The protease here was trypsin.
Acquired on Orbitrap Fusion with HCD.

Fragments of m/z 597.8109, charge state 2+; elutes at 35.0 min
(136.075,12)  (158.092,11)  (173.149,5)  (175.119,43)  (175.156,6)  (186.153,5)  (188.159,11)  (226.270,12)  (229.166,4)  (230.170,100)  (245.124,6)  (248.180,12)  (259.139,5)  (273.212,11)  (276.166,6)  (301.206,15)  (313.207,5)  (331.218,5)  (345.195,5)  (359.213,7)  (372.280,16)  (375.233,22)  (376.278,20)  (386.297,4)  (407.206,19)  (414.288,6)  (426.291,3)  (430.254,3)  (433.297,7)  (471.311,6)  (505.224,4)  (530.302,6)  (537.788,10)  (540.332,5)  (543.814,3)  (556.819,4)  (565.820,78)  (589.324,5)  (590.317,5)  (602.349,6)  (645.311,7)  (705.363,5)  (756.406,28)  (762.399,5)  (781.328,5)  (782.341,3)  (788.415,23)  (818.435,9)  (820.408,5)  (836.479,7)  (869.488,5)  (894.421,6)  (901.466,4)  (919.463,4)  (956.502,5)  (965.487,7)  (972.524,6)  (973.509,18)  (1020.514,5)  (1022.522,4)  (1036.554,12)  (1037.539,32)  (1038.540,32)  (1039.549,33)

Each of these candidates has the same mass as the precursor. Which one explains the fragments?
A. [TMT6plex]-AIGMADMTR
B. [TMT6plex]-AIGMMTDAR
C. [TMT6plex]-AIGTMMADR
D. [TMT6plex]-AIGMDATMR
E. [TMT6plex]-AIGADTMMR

[TMT6plex]-AIGMADMTR, choice A. b and y ion matches: 12 for A, 8 for B, 7 for C, 10 for D and 7 for E.

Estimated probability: 99%
Fragment annotation: 158.092: y1-NH3 | 175.119: y1 | 230.170: intact tag | 259.139: y2-NH3 | 273.212: a1 | 276.166: y2 | 301.206: b1 | 386.297: a2 | 407.206: y3 | 414.288: b2 | 471.311: b3 | 602.349: b4 | 781.328: y7 | 788.415: b6 | 894.421: y8 | 919.463: b7 | 1020.514: b8